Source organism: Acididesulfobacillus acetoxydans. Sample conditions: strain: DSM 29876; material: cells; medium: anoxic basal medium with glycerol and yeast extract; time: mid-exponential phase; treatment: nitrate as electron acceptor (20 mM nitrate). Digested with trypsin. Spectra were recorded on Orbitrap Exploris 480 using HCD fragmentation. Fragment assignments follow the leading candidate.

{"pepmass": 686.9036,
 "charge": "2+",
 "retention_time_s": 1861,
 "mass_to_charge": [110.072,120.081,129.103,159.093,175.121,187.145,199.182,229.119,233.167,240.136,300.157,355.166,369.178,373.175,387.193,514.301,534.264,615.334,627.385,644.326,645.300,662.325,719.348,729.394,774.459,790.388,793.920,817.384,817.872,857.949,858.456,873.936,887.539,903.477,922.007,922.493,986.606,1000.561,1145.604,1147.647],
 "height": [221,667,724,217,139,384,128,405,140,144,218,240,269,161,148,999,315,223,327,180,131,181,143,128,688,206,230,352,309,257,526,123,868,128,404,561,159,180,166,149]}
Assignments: 514.301 [y6], 887.539 [y9], 129.103 [y1-18], 774.459 [y8], 120.081 [Imm-F], 229.119 [b2], 627.385 [y7], 369.178 [b4-18], 300.157 [b3], 373.175 [internal DASV], 986.606 [y10], 387.193 [b4], 240.136 [internal PAA]
Plausible peptides:
- IDASVIFIPAAGAK (confident, 99%)
Modifications: none | Chemical formula: C64H105N15O18 | Precursor error: +12.0 ppm | Intensity explained: 48% | Bond coverage: 7 of 13 | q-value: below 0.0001 | Protein: Succinate--CoA ligase [ADP-forming] subunit alpha (sucD, A0A8S0VX09)